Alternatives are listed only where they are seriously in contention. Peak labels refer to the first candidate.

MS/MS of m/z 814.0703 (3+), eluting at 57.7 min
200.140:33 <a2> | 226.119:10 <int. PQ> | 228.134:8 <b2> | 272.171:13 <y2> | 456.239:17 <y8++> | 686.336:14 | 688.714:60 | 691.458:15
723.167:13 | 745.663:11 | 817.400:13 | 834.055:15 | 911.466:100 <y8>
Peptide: NITEPLC(cam)SLDISWPQNATQPR (low, 60%); or another sequence or form (low, 40%)
Observed mass: 2439.189 Da

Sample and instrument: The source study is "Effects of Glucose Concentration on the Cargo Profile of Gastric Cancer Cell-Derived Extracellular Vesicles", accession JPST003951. The sample material stems from Mus musculus. The sample: strain: GAN-KP gastric cancer cells; material: extracellular vesicles from conditioned medium. Protein cleavage by trypsin. Mass spectrometer used: Q Exactive.